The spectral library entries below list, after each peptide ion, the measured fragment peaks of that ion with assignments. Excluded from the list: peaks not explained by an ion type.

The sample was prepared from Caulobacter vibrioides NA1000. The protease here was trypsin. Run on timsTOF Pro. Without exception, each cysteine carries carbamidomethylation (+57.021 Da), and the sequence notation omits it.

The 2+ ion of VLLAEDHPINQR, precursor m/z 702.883
(1404.761,1.000) [precursor]
(1230.650,0.010) [b11]
(1192.606,0.015) [y10]
(1079.514,0.037) [y9]
(1008.486,0.210) [y8]
(879.450,0.107) [y7]
(861.427,0.011) [y7-H2O]
(778.411,0.070) [b7]
(764.417,0.221) [y6]
(653.347,0.070) [y11++]
(644.342,0.026) [y11-H2O++]
(641.349,0.041) [b6]
(627.356,0.448) [y5]
(596.808,0.153) [y10++]
(540.264,0.053) [y9++]
(530.305,0.038) [y4]
(513.283,0.015) [y4-NH3]
(495.741,0.025) [y8-H2O++]
(429.196,0.018) [internal LAED]
(417.219,0.083) [y3]
(397.281,0.042) [b4]
(326.242,0.028) [b3]
(314.173,0.040) [internal LAE]
How sure: 99%

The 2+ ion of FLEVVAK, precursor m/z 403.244
(658.415,0.424) [y6]
(545.331,1.000) [y5]
(527.316,0.145) [y5-H2O]
(471.260,0.154) [b4-H2O]
(441.268,0.140) [internal LEVV]
(362.209,0.081) [a3]
(317.220,0.299) [y3]
(233.166,0.321) [a2]
(218.151,0.127) [y2]
How sure: 95%